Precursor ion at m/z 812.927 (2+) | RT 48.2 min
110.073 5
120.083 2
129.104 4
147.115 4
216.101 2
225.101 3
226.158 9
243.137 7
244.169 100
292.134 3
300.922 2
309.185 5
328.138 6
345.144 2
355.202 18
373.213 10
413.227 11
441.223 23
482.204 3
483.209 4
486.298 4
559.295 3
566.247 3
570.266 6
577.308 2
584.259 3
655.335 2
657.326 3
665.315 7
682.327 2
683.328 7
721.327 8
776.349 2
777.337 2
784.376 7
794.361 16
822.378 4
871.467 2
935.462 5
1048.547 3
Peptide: AYGATLILTPGSEGM[Oxidation]K 0.90
Modifications: oxidation on M15
Molecular formula: C71H117N17O24S
Theoretical neutral mass: 1623.8178 Da
Bond coverage: 6 of 15
Source protein: Cysteine synthase (cysK, A0AAW8R609)
Position in protein: 109-124
Organism: Carnobacterium divergens
Order taken from the database: A1-G3, A4-L6, P10-M15
Ions assigned:
mz,ion
129.104,y1-18
147.115,y1
292.134,b3
559.295,b6-18
577.308,b6
657.326,y7-64
721.327,y7
822.378,y8
871.467,y9-64
935.462,y9
1048.547,y10

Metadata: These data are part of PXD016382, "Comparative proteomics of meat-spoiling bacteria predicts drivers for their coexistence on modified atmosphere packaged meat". Experimental condition: material: bacterial cells; medium: meat simulation medium; time: exponential growth phase. Proteins were proteolysed with trypsin. Instrument: Q Exactive HF-X; fragmentation: HCD.